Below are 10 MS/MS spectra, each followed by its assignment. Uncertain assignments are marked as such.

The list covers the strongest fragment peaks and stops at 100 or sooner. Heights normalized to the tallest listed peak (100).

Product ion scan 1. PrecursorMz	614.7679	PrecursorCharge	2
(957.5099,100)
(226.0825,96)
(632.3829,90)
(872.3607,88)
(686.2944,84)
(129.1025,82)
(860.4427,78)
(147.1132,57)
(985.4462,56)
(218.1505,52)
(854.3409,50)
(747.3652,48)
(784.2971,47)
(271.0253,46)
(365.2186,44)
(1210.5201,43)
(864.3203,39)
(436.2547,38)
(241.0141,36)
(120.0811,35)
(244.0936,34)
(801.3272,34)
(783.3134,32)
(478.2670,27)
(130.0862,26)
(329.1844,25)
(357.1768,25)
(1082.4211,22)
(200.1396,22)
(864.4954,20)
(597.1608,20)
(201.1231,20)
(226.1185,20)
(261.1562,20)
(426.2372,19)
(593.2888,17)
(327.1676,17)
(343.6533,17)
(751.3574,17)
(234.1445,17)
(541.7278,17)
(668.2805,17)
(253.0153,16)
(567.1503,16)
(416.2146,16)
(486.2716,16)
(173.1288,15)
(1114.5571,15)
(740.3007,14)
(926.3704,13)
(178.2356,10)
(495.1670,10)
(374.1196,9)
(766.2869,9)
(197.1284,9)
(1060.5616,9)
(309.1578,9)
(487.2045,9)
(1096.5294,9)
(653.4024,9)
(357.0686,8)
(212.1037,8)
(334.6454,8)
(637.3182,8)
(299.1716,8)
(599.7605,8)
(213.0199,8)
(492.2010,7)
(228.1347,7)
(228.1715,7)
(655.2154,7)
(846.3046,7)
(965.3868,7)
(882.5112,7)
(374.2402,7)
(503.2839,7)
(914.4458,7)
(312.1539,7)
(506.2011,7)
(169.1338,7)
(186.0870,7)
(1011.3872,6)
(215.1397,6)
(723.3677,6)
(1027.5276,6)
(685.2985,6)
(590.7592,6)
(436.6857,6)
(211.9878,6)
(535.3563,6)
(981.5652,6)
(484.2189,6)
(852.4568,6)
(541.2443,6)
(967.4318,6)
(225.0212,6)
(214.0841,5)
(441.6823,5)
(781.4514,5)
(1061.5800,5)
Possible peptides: unknown

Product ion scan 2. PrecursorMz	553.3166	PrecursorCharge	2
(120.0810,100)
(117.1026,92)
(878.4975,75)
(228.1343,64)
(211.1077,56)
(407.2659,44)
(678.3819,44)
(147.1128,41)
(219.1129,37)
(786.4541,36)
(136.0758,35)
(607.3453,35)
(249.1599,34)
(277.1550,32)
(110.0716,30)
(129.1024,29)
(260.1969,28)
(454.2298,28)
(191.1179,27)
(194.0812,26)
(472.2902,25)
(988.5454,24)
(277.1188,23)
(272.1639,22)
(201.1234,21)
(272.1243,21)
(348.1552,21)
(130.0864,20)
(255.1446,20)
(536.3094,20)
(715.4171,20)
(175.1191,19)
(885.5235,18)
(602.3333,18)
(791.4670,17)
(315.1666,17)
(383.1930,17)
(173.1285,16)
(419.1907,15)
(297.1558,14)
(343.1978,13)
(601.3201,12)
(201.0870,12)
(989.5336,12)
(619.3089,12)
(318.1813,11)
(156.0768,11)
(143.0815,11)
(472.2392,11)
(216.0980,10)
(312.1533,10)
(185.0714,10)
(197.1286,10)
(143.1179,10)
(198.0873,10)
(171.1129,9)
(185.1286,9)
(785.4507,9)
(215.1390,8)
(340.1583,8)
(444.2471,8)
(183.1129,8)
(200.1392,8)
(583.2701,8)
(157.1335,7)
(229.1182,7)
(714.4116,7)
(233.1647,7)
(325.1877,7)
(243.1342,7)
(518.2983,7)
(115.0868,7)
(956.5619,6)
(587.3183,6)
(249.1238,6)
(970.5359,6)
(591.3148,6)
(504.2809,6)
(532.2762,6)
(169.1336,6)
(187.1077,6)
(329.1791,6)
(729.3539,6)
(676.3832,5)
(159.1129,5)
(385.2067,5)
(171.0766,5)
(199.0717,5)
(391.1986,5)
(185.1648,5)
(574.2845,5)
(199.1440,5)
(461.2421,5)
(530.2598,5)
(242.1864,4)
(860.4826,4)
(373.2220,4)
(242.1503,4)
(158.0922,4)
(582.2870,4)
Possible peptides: unassigned

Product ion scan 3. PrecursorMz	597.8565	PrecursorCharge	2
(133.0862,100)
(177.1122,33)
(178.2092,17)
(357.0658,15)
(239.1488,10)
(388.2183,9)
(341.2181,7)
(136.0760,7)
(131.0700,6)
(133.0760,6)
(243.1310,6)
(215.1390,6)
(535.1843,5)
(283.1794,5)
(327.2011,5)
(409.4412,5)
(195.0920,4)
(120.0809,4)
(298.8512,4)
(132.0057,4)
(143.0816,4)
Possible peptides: unknown

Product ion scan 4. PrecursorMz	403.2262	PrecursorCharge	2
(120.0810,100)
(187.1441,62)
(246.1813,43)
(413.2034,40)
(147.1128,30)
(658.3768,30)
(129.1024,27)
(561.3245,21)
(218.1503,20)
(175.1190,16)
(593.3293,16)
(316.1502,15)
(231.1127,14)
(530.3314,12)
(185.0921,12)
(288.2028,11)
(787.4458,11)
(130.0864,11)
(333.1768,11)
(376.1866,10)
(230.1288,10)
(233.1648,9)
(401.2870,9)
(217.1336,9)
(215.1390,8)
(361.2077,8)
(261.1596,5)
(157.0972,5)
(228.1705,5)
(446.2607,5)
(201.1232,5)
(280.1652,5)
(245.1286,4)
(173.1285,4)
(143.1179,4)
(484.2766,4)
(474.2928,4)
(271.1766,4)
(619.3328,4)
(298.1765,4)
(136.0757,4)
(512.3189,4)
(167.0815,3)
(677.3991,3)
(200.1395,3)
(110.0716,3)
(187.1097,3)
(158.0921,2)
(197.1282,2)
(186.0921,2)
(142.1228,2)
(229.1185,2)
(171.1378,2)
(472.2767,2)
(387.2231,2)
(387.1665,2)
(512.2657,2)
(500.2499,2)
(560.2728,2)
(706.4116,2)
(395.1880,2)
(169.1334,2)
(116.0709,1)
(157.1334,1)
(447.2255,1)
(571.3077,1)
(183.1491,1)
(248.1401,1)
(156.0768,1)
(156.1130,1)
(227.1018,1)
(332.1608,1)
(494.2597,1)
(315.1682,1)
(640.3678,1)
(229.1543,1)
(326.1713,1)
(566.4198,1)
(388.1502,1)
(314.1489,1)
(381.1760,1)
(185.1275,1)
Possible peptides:
1. FPSIDVK 90%
Modifications: none | Mass error: -0.4 ppm | Matched intensity: 51% | Order taken from the database: none
Fragment matches:
120.0810 imm(F)
246.1813 y2
413.2034 int. PSID
147.1128 y1
658.3768 y6
129.1024 y1-18
561.3245 y5
316.1502 int. SID
130.0864 y1-17
217.1336 a2
361.2077 y3
228.1705 y2-18
280.1652 int. PSI-18
245.1286 b2
474.2928 y4
298.1765 int. PSI
560.2728 b5
332.1608 b3
640.3678 y6-18
229.1543 y2-17
314.1489 b3-18

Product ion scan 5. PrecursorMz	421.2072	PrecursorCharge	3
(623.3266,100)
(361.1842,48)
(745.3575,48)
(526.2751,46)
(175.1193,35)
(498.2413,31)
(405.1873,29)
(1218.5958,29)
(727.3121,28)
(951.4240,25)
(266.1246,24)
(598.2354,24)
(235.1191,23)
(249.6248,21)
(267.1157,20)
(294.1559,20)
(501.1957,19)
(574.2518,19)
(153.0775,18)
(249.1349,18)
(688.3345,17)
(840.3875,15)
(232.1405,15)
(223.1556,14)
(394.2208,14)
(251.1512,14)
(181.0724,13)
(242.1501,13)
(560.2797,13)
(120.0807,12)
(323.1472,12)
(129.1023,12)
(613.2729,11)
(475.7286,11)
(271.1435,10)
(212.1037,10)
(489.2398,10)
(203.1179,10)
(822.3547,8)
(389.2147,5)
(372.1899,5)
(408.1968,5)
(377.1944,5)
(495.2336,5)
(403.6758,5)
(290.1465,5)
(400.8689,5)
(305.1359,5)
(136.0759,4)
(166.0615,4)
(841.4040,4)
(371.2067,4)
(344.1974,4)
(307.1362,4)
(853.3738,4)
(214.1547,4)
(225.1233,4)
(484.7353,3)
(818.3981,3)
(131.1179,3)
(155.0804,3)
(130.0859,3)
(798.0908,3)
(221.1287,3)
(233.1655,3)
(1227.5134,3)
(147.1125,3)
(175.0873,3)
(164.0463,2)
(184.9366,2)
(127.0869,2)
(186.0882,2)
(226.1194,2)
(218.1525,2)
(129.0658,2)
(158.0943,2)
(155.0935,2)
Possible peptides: none found

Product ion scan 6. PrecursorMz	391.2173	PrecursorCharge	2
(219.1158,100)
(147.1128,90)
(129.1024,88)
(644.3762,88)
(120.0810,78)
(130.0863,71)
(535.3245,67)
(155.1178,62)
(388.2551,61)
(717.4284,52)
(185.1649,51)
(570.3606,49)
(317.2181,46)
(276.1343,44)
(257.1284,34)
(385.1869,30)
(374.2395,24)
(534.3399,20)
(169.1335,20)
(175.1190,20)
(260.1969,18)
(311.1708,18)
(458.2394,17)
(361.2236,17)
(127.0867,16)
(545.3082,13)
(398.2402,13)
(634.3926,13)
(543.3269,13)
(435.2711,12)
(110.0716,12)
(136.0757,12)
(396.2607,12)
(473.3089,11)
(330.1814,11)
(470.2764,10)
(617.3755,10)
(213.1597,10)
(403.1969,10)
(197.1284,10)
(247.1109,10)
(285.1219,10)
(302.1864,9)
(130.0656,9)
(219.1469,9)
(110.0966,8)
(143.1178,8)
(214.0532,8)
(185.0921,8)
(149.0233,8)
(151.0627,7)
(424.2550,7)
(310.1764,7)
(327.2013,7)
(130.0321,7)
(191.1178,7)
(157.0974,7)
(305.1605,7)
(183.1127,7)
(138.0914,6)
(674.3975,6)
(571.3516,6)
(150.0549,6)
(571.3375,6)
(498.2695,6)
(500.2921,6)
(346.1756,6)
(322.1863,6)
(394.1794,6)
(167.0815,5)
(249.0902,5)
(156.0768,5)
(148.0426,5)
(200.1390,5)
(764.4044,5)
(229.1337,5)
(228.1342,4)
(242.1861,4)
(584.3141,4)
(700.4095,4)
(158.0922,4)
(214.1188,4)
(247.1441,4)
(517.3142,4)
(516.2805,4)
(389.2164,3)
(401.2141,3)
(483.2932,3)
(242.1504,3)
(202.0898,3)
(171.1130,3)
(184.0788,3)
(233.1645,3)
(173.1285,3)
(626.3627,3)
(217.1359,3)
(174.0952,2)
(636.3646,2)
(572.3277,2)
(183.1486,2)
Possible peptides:
1. M(ox)VFAGLK 95%
Modifications: oxidation on M1 | Mass error: -0.4 ppm | Matched intensity: 44% | Order taken from the database: none
Fragment matches:
219.1158 a2
147.1128 y1
129.1024 y1-18
120.0810 imm(F)
130.0863 y1-17
535.3245 y5
388.2551 y4
317.2181 y3
276.1343 int. FAG
260.1969 y2
458.2394 b5-64
634.3926 y6
330.1814 b3-64
247.1109 b2
183.1127 b2-64
394.1794 b3
242.1861 y2-18
389.2164 int. FAGL
242.1504 int. AGL

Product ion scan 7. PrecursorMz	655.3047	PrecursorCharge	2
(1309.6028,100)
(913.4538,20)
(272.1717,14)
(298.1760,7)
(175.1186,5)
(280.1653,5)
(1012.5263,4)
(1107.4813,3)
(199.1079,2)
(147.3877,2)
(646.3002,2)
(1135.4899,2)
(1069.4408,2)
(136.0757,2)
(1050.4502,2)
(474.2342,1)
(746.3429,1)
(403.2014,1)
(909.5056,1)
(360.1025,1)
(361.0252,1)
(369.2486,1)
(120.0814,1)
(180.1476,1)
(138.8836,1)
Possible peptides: no reliable match

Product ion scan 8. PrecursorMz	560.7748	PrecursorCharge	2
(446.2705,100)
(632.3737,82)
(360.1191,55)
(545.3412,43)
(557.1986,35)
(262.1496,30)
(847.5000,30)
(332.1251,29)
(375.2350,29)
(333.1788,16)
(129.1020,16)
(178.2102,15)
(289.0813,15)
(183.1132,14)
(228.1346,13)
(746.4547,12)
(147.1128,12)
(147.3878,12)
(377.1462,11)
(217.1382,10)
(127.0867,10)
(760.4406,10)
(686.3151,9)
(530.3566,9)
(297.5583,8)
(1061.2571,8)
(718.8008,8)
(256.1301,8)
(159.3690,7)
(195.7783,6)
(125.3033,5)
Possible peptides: none found

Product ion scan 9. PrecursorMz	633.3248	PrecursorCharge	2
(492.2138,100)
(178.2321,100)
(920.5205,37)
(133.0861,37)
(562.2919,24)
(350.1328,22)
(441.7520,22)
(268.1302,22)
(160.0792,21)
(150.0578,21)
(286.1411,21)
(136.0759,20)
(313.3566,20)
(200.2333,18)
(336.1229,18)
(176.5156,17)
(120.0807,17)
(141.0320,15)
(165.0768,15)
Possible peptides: unknown

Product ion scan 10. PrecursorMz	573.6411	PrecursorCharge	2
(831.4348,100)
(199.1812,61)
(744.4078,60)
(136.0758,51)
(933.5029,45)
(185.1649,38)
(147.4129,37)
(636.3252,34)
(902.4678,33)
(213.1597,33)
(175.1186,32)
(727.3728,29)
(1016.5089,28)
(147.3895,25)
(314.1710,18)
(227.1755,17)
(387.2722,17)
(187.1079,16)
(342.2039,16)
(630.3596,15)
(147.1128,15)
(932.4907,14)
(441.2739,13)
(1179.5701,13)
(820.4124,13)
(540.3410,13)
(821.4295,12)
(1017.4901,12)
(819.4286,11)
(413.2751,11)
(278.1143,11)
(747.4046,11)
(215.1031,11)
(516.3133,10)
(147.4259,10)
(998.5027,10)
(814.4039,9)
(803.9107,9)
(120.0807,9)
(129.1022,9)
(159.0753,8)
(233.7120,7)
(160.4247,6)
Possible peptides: unassigned

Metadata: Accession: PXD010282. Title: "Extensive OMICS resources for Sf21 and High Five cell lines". The study covers Spodoptera frugiperda and Trichoplusia ni. Digestion: trypsin. The software merged each recognised isotope cluster into one peak at charge 1.